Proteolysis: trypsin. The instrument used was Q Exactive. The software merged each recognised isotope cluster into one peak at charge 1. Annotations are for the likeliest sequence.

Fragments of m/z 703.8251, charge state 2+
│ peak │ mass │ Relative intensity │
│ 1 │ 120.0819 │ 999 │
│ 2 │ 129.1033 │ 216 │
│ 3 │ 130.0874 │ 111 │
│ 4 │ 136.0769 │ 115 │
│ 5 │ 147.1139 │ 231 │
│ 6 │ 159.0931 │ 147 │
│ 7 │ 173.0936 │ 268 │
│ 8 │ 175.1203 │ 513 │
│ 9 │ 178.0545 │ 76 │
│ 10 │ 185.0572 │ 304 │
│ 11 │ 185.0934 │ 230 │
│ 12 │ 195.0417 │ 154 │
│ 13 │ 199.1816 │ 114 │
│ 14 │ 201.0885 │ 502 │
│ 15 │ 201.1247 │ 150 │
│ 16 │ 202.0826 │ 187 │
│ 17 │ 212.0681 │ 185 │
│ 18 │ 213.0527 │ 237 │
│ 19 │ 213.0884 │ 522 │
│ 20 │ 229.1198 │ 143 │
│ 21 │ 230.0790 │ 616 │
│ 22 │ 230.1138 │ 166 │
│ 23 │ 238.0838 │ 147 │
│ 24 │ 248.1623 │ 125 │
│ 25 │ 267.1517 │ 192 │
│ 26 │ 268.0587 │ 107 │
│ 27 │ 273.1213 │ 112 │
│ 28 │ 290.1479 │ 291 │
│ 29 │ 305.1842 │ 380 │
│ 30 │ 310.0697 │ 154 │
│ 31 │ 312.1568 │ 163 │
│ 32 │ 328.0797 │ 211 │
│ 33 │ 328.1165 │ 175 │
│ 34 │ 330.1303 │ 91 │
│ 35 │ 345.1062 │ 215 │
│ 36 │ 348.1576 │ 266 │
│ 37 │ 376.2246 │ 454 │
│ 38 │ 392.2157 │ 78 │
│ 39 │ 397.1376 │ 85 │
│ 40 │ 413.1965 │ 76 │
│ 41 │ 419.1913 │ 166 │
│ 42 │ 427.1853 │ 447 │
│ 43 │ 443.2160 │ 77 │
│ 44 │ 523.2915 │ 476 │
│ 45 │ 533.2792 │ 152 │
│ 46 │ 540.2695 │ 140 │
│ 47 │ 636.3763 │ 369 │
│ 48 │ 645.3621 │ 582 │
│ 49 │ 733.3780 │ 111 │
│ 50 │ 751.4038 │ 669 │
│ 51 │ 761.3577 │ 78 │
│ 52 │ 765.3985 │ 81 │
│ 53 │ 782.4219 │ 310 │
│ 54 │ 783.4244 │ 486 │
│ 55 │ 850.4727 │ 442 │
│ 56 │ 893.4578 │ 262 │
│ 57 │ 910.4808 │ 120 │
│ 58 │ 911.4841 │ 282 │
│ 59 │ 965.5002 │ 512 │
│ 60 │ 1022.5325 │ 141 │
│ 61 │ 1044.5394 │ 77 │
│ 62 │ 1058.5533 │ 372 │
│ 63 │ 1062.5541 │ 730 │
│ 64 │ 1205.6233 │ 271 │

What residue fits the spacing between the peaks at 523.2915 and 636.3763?
Gap 113.0848: leucine or isoleucine (L/I), residue mass 113.0841.

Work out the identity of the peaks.
imm(F) 120.0819
y1-18 129.1033
y1-17 130.0874
y1 147.1139
internal DP-28 185.0934
internal DL-28 201.1247
a2 202.0826
b2-18 212.0681
b2-17 213.0527
internal DP 213.0884
internal DL 229.1198
b2 230.0790
internal AGT 230.1138
y2 248.1623
y3 305.1842
internal PDV 312.1568
b3-17 328.0797
internal DPD 328.1165
internal DVD 330.1303
b3 345.1062
y4 376.2246
internal DPDV 427.1853
internal DVDL 443.2160
y5 523.2915
internal PDVDL 540.2695
y6 636.3763
y7 751.4038
y8 850.4727
y9 965.5002
y10-18 1044.5394
y10 1062.5541

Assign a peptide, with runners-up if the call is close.
DNDPDVDLFAGTK [99%]

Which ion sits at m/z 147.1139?
m/z 147.1139: y1, the last residue (K), charge 1+.